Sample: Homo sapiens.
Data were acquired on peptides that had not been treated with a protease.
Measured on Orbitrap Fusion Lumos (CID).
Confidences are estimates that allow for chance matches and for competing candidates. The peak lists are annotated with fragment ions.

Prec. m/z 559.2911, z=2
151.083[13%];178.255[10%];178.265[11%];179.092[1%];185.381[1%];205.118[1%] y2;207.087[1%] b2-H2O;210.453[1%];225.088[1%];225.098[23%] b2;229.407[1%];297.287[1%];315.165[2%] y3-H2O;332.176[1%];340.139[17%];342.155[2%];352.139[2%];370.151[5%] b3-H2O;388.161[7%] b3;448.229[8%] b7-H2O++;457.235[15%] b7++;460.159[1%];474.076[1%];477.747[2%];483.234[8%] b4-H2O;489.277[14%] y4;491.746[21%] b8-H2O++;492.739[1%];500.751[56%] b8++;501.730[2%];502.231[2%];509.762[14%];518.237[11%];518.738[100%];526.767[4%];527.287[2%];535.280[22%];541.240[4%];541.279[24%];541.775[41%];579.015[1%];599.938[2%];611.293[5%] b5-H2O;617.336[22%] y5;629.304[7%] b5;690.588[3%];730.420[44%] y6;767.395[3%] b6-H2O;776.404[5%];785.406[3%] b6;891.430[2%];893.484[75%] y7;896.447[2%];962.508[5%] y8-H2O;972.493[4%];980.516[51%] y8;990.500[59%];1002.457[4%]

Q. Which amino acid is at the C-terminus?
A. Valine, i.e. V.

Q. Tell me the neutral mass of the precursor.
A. 1116.568 Da = 2 × (m/z − 1.00728).

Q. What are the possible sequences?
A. {"HSYLQRQSV": 0.99}

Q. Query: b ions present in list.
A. b2, b3, b5, b6, b7 and b8.

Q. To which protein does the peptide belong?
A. RIPOR family member 3 (RIPOR3, Q96MK2), residues 766 to 774.

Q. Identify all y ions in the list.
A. y2, y4, y5, y6, y7 and y8.